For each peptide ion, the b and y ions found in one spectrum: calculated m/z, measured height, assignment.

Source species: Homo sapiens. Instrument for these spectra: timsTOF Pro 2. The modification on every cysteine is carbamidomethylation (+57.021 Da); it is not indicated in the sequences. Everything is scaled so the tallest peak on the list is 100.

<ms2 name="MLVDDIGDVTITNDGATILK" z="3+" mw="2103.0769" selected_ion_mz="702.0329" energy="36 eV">
<peak_list>
<pt mz="260.197" intensity="62" assignment="y2"/>
<pt mz="466.756" intensity="67" assignment="y9(2+)"/>
<pt mz="474.329" intensity="100" assignment="y4"/>
<pt mz="574.254" intensity="57" assignment="b5"/>
<pt mz="602.387" intensity="60" assignment="y6"/>
<pt mz="687.338" intensity="49" assignment="b6"/>
<pt mz="717.414" intensity="77" assignment="y7"/>
<pt mz="831.457" intensity="98" assignment="y8"/>
<pt mz="859.387" intensity="33" assignment="b8"/>
<pt mz="930.483" intensity="52" assignment="y18(2+)"/>
<pt mz="932.505" intensity="93" assignment="y9"/>
<pt mz="1045.589" intensity="51" assignment="y10"/>
<pt mz="1059.503" intensity="55" assignment="b10"/>
<pt mz="1146.636" intensity="12" assignment="y11"/>
</peak_list>
</ms2>

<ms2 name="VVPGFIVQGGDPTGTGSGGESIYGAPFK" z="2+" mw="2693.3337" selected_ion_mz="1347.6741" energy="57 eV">
<peak_list>
<pt mz="353.218" intensity="100" assignment="b4"/>
<pt mz="391.234" intensity="99" assignment="y3"/>
<pt mz="462.271" intensity="73" assignment="y4"/>
<pt mz="500.287" intensity="96" assignment="b5"/>
<pt mz="519.293" intensity="98" assignment="y5"/>
<pt mz="613.371" intensity="41" assignment="b6"/>
<pt mz="712.439" intensity="41" assignment="b7"/>
<pt mz="840.498" intensity="61" assignment="b8"/>
<pt mz="882.472" intensity="36" assignment="y8"/>
<pt mz="897.519" intensity="60" assignment="b9"/>
<pt mz="954.541" intensity="85" assignment="b10"/>
<pt mz="1069.568" intensity="58" assignment="b11"/>
<pt mz="1269.611" intensity="50" assignment="y13"/>
<pt mz="1370.659" intensity="66" assignment="y14"/>
<pt mz="1625.781" intensity="45" assignment="y17"/>
<pt mz="1626.812" intensity="47" assignment="b18"/>
</peak_list>
</ms2>

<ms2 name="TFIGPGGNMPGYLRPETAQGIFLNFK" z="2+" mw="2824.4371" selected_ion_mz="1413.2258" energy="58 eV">
<peak_list>
<pt mz="294.181" intensity="100" assignment="y2"/>
<pt mz="521.308" intensity="67" assignment="y4"/>
<pt mz="668.377" intensity="70" assignment="y5"/>
<pt mz="838.482" intensity="40" assignment="y7"/>
<pt mz="875.408" intensity="23" assignment="b9"/>
<pt mz="1267.668" intensity="84" assignment="y11"/>
<pt mz="1461.731" intensity="40" assignment="b14"/>
</peak_list>
</ms2>

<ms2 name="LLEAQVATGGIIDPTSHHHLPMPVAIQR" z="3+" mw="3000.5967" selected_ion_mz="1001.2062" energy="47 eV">
<peak_list>
<pt mz="356.218" intensity="65" assignment="b3"/>
<pt mz="416.262" intensity="31" assignment="y3"/>
<pt mz="427.255" intensity="85" assignment="b4"/>
<pt mz="555.314" intensity="85" assignment="b5"/>
<pt mz="649.861" intensity="49" assignment="y11(2+)"/>
<pt mz="654.382" intensity="97" assignment="b6"/>
<pt mz="683.420" intensity="33" assignment="y6"/>
<pt mz="725.419" intensity="78" assignment="b7"/>
<pt mz="826.467" intensity="49" assignment="b8"/>
<pt mz="852.452" intensity="46" assignment="b17(2+)"/>
<pt mz="860.957" intensity="79" assignment="y15(2+)"/>
<pt mz="883.488" intensity="60" assignment="b9"/>
<pt mz="911.513" intensity="100" assignment="y8"/>
<pt mz="918.470" intensity="62" assignment="y16(2+)"/>
<pt mz="920.981" intensity="77" assignment="b18(2+)"/>
<pt mz="940.510" intensity="28" assignment="b10"/>
<pt mz="975.012" intensity="78" assignment="y17(2+)"/>
<pt mz="1024.597" intensity="78" assignment="y9"/>
<pt mz="1031.554" intensity="54" assignment="y18(2+)"/>
<pt mz="1053.594" intensity="37" assignment="b11"/>
<pt mz="1060.065" intensity="37" assignment="y19(2+)"/>
<pt mz="1088.576" intensity="90" assignment="y20(2+)"/>
<pt mz="1139.100" intensity="39" assignment="y21(2+)"/>
<pt mz="1161.656" intensity="45" assignment="y10"/>
<pt mz="1166.678" intensity="25" assignment="b12"/>
<pt mz="1174.618" intensity="58" assignment="y22(2+)"/>
<pt mz="1224.152" intensity="42" assignment="y23(2+)"/>
<pt mz="1281.705" intensity="43" assignment="b13"/>
<pt mz="1288.182" intensity="39" assignment="y24(2+)"/>
<pt mz="1298.715" intensity="64" assignment="y11"/>
<pt mz="1323.700" intensity="26" assignment="y25(2+)"/>
<pt mz="1388.222" intensity="57" assignment="y26(2+)"/>
<pt mz="1435.774" intensity="35" assignment="y12"/>
<pt mz="1566.837" intensity="49" assignment="b16"/>
</peak_list>
</ms2>

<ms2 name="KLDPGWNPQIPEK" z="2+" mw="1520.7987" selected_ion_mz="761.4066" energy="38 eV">
<peak_list>
<pt mz="276.155" intensity="58" assignment="y2"/>
<pt mz="357.213" intensity="100" assignment="b3"/>
<pt mz="373.208" intensity="90" assignment="y3"/>
<pt mz="486.292" intensity="23" assignment="y4"/>
<pt mz="511.287" intensity="52" assignment="b5"/>
<pt mz="614.351" intensity="58" assignment="y5"/>
<pt mz="711.404" intensity="16" assignment="y6"/>
<pt mz="811.410" intensity="38" assignment="b7"/>
<pt mz="825.446" intensity="44" assignment="y7"/>
<pt mz="1011.526" intensity="34" assignment="y8"/>
<pt mz="1036.521" intensity="12" assignment="b9"/>
<pt mz="1068.547" intensity="35" assignment="y9"/>
<pt mz="1149.605" intensity="38" assignment="b10"/>
<pt mz="1165.600" intensity="49" assignment="y10"/>
<pt mz="1280.627" intensity="22" assignment="y11"/>
</peak_list>
</ms2>

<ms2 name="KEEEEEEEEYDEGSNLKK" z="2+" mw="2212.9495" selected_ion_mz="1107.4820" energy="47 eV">
<peak_list>
<pt mz="516.230" intensity="99" assignment="b4"/>
<pt mz="646.388" intensity="48" assignment="y6"/>
<pt mz="774.315" intensity="43" assignment="b6"/>
<pt mz="775.431" intensity="52" assignment="y7"/>
<pt mz="890.458" intensity="71" assignment="y8"/>
<pt mz="1053.521" intensity="65" assignment="y9"/>
<pt mz="1182.564" intensity="48" assignment="y10"/>
<pt mz="1311.606" intensity="52" assignment="y11"/>
<pt mz="1439.533" intensity="100" assignment="b11"/>
</peak_list>
</ms2>

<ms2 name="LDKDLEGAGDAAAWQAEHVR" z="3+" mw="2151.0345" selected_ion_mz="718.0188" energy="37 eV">
<peak_list>
<pt mz="411.246" intensity="67" assignment="y3"/>
<pt mz="611.326" intensity="51" assignment="y5"/>
<pt mz="627.305" intensity="67" assignment="y11(2+)"/>
<pt mz="714.367" intensity="21" assignment="b6"/>
<pt mz="719.845" intensity="100" assignment="y14(2+)"/>
<pt mz="739.385" intensity="50" assignment="y6"/>
<pt mz="925.464" intensity="43" assignment="y7"/>
<pt mz="996.501" intensity="36" assignment="y8"/>
<pt mz="1067.538" intensity="24" assignment="y9"/>
<pt mz="1085.511" intensity="26" assignment="b11"/>
</peak_list>
</ms2>